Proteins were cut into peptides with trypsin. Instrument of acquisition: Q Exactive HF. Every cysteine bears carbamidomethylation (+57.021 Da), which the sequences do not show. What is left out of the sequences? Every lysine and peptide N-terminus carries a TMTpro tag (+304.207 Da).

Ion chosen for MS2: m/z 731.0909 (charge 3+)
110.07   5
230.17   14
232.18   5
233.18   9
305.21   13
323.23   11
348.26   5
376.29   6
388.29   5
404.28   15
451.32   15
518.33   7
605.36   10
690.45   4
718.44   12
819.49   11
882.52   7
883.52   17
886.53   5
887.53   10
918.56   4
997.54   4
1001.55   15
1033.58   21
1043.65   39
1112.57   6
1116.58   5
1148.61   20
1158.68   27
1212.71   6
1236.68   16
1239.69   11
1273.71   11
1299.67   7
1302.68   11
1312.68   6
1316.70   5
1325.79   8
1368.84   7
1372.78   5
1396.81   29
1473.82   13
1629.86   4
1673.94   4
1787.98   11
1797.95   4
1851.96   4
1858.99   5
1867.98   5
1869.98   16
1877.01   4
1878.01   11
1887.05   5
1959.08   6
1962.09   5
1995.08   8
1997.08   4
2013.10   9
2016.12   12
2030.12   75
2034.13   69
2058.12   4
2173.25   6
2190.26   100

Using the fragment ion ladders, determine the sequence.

In neutral form, the 3+ precursor at m/z 731.0909 has a mass of 2190.251 Da.

y ladder (C-terminus first), start = water + proton (19.018):
y1 451.32: +432.30 = K(+304.21)
y3 1043.65: +592.33 = a mass that would fit C(+57.02) + K(+304.21)
y4 1158.68: +115.03 = a mass that would fit D
y5 1273.71: +115.03 = D
y6 1372.78: +99.07 = V
y7 1473.82: +101.04 = T
y9 1673.94: +200.12 = a mass that would fit L/I + S, or T + V
y10 1787.98: +114.04 = N
End of the y ladder to MH+: 403.28 = V with the terminal +304.21

b ladder (N-terminus first), start = proton (1.007):
b1 404.28: +403.27 = V with the terminal +304.21
b2 518.33: +114.05 = N
b3 605.36: +87.03 = S
b4 718.44: +113.08 = L/I
b5 819.49: +101.05 = T
b6 918.56: +99.07 = V
b7 1033.58: +115.02 = D
b8 1148.61: +115.03 = a mass that would fit D
The last b ion falls 1024.64 short of MH+ minus water, which corresponds to a gap, left open

From these steps alone: VNSLTVD[gap 115.03][gap 592.33]K. Leu and Ile weigh the same, so both are written L.

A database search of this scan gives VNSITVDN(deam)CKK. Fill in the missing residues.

115.03 = N(deam) (calculated 115.027)
592.33 = C(cam)K(tmtpro) (calculated 592.333)
Whole peptide: calculated 2190.250 Da, measured 2190.251.

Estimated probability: 0.99
Fragment assignments: 305.21 [cleaved tag] | 376.29 [a1] | 404.28 [b1] | 451.32 [y1] | 518.33 [b2] | 605.36 [b3] | 690.45 [a4] | 718.44 [b4] | 819.49 [b5] | 918.56 [b6] | 1033.58 [b7] | 1043.65 [y3] | 1148.61 [b8] | 1158.68 [y4] | 1273.71 [y5] | 1372.78 [y6] | 1473.82 [y7] | 1673.94 [y9] | 1787.98 [y10]